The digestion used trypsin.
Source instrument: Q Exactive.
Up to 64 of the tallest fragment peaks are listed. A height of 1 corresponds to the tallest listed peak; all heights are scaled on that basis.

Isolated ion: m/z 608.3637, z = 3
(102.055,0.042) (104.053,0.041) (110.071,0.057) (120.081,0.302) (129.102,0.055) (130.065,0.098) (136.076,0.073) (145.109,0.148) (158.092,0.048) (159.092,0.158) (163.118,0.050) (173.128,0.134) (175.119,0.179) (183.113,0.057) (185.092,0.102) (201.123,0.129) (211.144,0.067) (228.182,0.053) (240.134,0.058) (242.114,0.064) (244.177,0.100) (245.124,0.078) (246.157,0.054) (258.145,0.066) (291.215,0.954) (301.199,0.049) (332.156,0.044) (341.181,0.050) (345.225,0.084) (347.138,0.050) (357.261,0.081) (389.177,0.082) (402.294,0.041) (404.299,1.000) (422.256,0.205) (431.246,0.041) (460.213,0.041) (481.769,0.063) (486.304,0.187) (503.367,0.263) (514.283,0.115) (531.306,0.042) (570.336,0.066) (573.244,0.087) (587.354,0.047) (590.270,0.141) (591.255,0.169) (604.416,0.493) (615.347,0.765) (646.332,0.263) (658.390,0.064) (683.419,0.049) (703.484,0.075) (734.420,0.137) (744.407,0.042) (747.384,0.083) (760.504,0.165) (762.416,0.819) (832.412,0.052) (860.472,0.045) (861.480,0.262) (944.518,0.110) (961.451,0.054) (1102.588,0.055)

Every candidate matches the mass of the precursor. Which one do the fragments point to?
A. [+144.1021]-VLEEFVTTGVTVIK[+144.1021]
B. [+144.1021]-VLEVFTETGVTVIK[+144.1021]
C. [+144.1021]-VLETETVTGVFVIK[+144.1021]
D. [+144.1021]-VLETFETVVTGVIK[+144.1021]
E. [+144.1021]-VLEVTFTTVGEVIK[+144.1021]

A fits best.

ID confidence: near certain, 99%
Peaks accounted for: immonium E = 102.055; immonium F = 120.081; intact tag = 145.109; internal VT-CO = 173.128; internal VT-H2O = 183.113; internal VT = 201.123; internal TGV-H2O = 240.134; b1 = 244.177; internal TGV = 258.145; y1 = 291.215; b2 = 357.261; y2 = 404.299; b3 = 486.304; y3 = 503.367; a4 = 587.354; y4 = 604.416; b4 = 615.347; y5 = 703.484; a5 = 734.420; b5-H2O = 744.407; y6 = 760.504; b5 = 762.416; b6 = 861.480; b7-H2O = 944.518; b9-H2O = 1102.588